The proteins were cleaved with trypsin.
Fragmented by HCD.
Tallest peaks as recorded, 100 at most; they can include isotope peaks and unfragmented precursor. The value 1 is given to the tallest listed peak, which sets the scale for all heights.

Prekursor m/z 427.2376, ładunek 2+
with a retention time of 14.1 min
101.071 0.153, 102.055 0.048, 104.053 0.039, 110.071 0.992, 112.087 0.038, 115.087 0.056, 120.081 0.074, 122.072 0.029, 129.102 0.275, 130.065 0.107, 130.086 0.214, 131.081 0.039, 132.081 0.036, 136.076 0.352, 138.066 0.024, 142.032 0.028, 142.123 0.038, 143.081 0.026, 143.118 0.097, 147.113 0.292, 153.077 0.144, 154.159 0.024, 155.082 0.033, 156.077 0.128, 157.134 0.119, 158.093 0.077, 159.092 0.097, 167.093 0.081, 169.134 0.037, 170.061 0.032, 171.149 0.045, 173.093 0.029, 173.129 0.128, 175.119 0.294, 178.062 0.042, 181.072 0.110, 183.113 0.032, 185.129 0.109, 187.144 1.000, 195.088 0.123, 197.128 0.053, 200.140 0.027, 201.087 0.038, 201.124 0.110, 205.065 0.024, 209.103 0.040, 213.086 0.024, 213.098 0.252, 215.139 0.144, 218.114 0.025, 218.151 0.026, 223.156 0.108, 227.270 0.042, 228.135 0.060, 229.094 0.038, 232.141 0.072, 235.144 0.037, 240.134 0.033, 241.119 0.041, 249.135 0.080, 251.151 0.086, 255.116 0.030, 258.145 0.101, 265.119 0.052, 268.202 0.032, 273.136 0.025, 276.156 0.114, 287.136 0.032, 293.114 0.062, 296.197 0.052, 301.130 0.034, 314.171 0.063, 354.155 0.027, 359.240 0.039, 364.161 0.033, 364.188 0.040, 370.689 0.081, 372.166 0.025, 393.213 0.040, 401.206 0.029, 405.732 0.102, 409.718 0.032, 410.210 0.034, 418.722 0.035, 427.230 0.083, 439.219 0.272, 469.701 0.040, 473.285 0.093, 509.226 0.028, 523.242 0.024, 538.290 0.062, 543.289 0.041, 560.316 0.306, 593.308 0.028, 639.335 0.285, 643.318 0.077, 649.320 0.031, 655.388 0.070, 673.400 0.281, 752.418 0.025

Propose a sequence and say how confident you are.
TLTVYEK
Probability: 99%

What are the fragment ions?
imm(E) 102.055
y1-H2O 129.102
y1-NH3 130.086
imm(Y) 136.076
y1 147.113
a2 187.144
b2-H2O 197.128
b2 215.139
y2-H2O 258.145
y2 276.156
internal-TVY 364.188
precursor-NH3(2+) 418.722
y3 439.219
y4 538.290
y5 639.335
y6 752.418

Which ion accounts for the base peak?
Peak m/z 187.144 -> a2: the first 2 residues (TL), charge 1+, minus CO.

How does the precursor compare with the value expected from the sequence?
The expected m/z is 427.2369, making the error +1.6 ppm.